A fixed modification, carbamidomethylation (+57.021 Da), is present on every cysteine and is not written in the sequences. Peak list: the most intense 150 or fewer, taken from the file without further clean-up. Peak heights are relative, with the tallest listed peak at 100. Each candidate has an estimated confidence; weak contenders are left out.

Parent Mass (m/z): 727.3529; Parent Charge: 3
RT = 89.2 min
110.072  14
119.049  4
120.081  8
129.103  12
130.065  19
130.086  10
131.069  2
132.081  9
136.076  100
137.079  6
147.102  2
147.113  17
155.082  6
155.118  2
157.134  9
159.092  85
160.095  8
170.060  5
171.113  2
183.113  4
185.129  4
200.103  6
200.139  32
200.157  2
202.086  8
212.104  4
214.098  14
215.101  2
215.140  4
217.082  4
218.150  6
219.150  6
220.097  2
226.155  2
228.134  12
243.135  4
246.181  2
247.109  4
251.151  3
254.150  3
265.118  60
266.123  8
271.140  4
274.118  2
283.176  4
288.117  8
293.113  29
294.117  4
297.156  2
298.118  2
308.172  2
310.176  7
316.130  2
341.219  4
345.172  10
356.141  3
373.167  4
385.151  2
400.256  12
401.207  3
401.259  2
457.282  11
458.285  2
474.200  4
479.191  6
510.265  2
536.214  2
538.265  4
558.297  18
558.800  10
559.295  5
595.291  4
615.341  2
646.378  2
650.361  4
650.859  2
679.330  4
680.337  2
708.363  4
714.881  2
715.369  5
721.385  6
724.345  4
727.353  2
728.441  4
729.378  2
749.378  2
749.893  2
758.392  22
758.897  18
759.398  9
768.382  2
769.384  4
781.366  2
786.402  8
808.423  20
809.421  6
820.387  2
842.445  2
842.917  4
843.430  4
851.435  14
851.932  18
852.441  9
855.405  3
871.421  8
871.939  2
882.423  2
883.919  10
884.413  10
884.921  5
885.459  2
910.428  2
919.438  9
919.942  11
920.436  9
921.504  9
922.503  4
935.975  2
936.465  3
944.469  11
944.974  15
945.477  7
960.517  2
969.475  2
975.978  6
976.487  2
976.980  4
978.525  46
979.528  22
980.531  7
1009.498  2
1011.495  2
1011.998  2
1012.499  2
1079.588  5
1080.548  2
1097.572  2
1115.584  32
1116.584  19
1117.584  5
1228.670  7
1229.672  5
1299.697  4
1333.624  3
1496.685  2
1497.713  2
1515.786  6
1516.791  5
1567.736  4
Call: YEWWSEALHGISYTGPGVK (confidence 99%)
Modifications: none; Chemical formula: C103H142N24O29; Intensity explained: 69%; From protein: Fibronectin type III-like domain-containing protein (LOC543515, A0A3Q7EQN7); Precursor neutral mass: 2179.037 Da
Fragment matches:
| m/z | ion |
|---|---|
| 110.072 | immonium H |
| 129.103 | y1-H2O+ |
| 130.086 | y1-NH3+ |
| 136.076 | immonium Y |
| 137.079 | immonium Y isotope |
| 147.113 | y1+ |
| 155.082 | int(GP) |
| 157.134 | int(AL-CO) |
| 159.092 | immonium W |
| 160.095 | immonium W isotope |
| 171.113 | int(GI) |
| 185.129 | int(AL) |
| 212.104 | int(GPG) |
| 217.082 | int(SE) |
| 246.181 | y2+ |
| 251.151 | int(LH) |
| 254.150 | int(PGV) |
| 265.118 | a2+ |
| 266.123 | a2+ isotope |
| 274.118 | int(WS) |
| 288.117 | int(SEA) |
| 293.113 | b2+ |
| 294.117 | b2+ isotope |
| 298.118 | int(EW-H2O) |
| 308.172 | int(LHG) |
| 316.130 | int(EW) |
| 345.172 | int(WW-CO) |
| 373.167 | int(WW) |
| 400.256 | y4+ |
| 401.259 | y4+ isotope |
| 457.282 | y5+ |
| 458.285 | y5+ isotope |
| 474.200 | int(WSEA) |
| 479.191 | b3+ |
| 558.297 | y11++ |
| 558.800 | y11++ isotope |
| 650.361 | y13++ |
| 650.859 | y13++ isotope |
| 714.881 | y14++ |
| 721.385 | y7+ |
| 727.353 | parent+++ |
| 758.392 | y15++ |
| 758.897 | y15++ isotope |
| 759.398 | y15++ 2nd isotope |
| 808.423 | y8+ |
| 809.421 | y8+ isotope |
| 842.917 | y16-NH3++ |
| 851.435 | y16++ |
| 851.932 | y16++ isotope |
| 852.441 | y16++ 2nd isotope |
| 921.504 | y9+ |
| 922.503 | y9+ isotope |
| 944.469 | y17++ |
| 944.974 | y17++ isotope |
| 945.477 | y17++ 2nd isotope |
| 960.517 | y10-H2O+ |
| 978.525 | y10+ |
| 979.528 | y10+ isotope |
| 980.531 | y10+ 2nd isotope |
| 1097.572 | y11-H2O+ |
| 1115.584 | y11+ |
| 1116.584 | y11+ isotope |
| 1117.584 | y11+ 2nd isotope |
| 1228.670 | y12+ |
| 1229.672 | y12+ isotope |
| 1299.697 | y13+ |
| 1515.786 | y15+ |
| 1516.791 | y15+ isotope |

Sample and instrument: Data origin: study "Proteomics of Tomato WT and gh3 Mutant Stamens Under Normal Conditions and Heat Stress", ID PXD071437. The sample analysed here came from Solanum lycopersicum. Experimental condition: strain: Micro-Tom; material: stamens from 10 mm floral buds. Cleavage enzyme: trypsin. Source instrument: Q Exactive.